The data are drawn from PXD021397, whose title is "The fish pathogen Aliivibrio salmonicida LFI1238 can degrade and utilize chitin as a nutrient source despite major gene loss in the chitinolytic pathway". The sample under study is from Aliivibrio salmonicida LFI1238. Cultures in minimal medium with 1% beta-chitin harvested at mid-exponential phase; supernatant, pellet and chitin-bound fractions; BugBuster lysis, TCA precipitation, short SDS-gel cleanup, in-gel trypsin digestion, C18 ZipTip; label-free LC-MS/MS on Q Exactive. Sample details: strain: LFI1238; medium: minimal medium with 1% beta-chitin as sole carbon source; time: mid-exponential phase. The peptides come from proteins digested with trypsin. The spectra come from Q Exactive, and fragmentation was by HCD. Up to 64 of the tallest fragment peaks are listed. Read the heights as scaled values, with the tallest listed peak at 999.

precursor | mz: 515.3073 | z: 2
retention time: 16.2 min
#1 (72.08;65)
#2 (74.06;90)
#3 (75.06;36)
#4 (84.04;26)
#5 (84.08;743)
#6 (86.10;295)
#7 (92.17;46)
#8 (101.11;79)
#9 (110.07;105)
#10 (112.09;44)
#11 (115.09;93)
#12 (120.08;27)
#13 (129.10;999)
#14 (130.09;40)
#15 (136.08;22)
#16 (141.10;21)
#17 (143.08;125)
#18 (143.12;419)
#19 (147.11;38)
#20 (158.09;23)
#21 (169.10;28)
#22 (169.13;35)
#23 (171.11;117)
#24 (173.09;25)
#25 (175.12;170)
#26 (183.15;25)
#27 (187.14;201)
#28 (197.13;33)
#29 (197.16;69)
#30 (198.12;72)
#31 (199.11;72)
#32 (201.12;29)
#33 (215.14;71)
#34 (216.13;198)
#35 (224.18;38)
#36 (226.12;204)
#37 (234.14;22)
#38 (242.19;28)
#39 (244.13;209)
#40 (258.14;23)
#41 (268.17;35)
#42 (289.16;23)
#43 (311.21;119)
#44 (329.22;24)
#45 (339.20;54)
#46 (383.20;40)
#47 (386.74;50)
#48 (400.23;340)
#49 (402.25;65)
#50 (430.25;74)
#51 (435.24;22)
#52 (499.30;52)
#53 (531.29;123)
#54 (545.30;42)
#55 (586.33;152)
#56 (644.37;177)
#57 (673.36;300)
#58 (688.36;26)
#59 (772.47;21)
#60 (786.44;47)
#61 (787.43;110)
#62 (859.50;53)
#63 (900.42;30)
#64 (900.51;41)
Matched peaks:
y1 +R 175.12
y2 +N 289.16
y3 +I 402.25
y4 +E 531.29
y5 +L 644.37
y6 +K 772.47
y6^2+ 386.74
y7 +S 859.50
y7^2+ 430.25
b2 +GI 171.11
b3 +S 258.14
y1-NH3 158.09
a2 143.12
internal ISK-H2O 311.21
internal ISK 329.22
E-H2O immonium 84.04
K-NH3 immonium 84.08
L/I immonium 86.10
K immonium 101.11
R-NH3 immonium 112.09
Matches:
#1 GISKLEINR [confident]
Calculated monoisotopic mass: 1028.5978 Da
Error: +2.1 ppm
Intensity explained: 38%
Bond coverage: 7 of 8
From protein: Adenylosuccinate lyase (purB, B6EIL0)
Position in protein: 364-372
Taxon: Aliivibrio salmonicida
Neutral mass: 1028.600 Da
Stretches of unproven order: G1-I2
Looks chimeric with: AATLSSVPAGR [z=2] - b2 143.08, b3 244.13, y4 400.23, y5 499.30, y6 586.33, y7 673.36, y8 786.44